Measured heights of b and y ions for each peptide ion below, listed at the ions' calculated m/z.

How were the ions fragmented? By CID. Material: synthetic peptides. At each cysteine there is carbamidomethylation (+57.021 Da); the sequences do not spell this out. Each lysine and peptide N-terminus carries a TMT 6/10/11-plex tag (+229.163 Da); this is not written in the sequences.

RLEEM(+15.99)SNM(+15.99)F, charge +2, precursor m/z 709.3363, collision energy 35
313.122, 70 <y2>
379.224, 70 <b4++>
386.271, 105 <b1>
427.165, 53 <y3>
452.742, 53 <b5++>
496.258, 70 <b6++>
499.355, 105 <b2>
514.197, 105 <y4>
553.279, 508 <b7++>
626.797, 999 <b8++>
628.398, 421 <b3>
661.232, 228 <y5>
757.441, 315 <b4>
790.275, 53 <y6>
904.476, 70 <b5>
919.317, 18 <y7>
991.508, 53 <b6>
1032.401, 35 <y8>
1105.551, 105 <b7>

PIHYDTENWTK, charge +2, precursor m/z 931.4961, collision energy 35
327.223, 10 <b1>
376.276, 150 <y1>
440.307, 320 <b2>
477.323, 160 <y2>
478.756, 20 <b6++>
577.366, 340 <b3>
600.298, 20 <b8++>
663.403, 150 <y3>
711.846, 50 <y9++>
740.429, 210 <b4>
743.862, 20 <b10++>
777.446, 330 <y4>
855.456, 999 <b5>
906.488, 100 <y5>
956.504, 40 <b6>
1007.536, 959 <y6>
1085.547, 200 <b7>
1122.563, 410 <y7>
1199.589, 150 <b8>
1285.626, 490 <y8>
1385.669, 90 <b9>
1422.685, 420 <y9>
1486.716, 50 <b10>
1535.769, 40 <y10>

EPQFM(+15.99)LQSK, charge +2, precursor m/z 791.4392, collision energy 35
359.213, 833 <b1>
376.276, 500 <y1>
463.308, 333 <y2>
591.366, 166 <y3>
612.336, 500 <y8++>
704.450, 166 <y4>
731.393, 166 <b4>
1223.666, 999 <y8>